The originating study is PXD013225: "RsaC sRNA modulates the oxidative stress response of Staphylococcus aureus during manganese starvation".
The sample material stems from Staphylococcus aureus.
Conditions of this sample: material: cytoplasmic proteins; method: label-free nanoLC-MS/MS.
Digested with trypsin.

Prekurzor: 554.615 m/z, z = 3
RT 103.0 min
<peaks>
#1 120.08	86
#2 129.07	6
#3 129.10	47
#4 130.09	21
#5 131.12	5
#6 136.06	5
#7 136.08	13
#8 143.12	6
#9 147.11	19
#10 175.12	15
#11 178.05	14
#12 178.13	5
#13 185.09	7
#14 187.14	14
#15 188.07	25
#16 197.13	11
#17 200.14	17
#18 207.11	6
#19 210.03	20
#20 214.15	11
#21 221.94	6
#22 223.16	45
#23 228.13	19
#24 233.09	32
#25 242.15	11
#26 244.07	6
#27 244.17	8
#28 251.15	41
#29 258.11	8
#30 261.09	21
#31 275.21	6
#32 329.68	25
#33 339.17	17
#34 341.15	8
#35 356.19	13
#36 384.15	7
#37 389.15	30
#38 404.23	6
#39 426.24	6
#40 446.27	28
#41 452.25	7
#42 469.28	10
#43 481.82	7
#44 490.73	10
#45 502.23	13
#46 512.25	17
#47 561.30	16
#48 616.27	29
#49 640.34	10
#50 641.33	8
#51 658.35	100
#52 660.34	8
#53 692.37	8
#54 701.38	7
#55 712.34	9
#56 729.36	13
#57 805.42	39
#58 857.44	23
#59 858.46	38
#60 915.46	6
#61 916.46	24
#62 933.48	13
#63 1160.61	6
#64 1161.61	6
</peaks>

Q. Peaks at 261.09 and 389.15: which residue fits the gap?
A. Gap: 128.06 | Match: glutamine (Q) | Residue mass: 128.06

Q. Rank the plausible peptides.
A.
1) MEQINIQFPDGNKK, 99%

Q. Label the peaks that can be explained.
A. 120.08 Imm-F | 129.10 y1-18 | 130.09 y1-17 | 147.11 y1 | 200.14 int(IN-28) | 214.15 int(QI-28) | 228.13 int(IN) | 233.09 a2 | 242.15 int(QI) | 258.11 int(EQ) | 261.09 b2 | 275.21 y2 | 329.68 y6^2 | 356.19 int(QIN) | 384.15 int(PDGN) | 389.15 b3 | 446.27 y4 | 469.28 int(QINI) | 502.23 b4 | 512.25 int(PDGNK) | 561.30 y5 | 616.27 b5 | 640.34 y6-18 | 641.33 y6-17 | 658.35 y6 | 692.37 y12-18^2 | 701.38 y12^2 | 729.36 b6 | 805.42 y7 | 915.46 y8-18 | 916.46 y8-17 | 933.48 y8 | 1160.61 y10 | 1161.61 y10 13C

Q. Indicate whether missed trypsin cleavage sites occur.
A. Missed cleavage count: 1; located after K13.

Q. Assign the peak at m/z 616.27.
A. The peak at m/z 616.27 is b5: the first 5 residues (MEQIN), charge 1+.

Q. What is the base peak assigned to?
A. The ion at m/z 658.35 is y6, corresponding to the last 6 residues (PDGNKK), charge 1+.

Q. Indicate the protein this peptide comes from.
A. Threonine--tRNA ligase (thrS, P67584), residues 1 to 14.